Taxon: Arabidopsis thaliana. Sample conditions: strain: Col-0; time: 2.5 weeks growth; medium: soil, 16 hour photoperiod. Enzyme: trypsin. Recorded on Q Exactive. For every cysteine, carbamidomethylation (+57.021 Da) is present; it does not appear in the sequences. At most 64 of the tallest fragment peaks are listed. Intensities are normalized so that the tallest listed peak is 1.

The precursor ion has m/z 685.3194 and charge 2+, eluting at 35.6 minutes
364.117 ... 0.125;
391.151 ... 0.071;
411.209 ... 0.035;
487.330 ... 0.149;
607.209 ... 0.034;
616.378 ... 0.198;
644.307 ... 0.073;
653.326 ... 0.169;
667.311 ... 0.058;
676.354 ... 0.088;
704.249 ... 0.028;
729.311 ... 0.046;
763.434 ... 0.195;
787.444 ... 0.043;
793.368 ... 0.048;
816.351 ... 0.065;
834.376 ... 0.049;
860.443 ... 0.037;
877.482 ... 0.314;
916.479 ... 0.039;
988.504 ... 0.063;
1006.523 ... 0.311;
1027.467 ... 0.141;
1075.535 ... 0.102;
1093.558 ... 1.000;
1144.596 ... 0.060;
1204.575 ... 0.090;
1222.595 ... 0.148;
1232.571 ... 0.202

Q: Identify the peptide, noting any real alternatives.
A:
* M[Oxidation]ESENFENLLK, 0.99

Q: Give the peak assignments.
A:
1093.56 → y9
877.48 → y7
1006.52 → y8
616.38 → y5
763.43 → y6
653.33 → prec-CH4SO++
487.33 → y4
1222.60 → y10
364.12 → b3
1075.54 → y9-H2O
1204.58 → y10-H2O
988.50 → y8-H2O
860.44 → y7-NH3
607.21 → b5

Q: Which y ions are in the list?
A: y4, y5, y6, y7, y8, y9 and y10.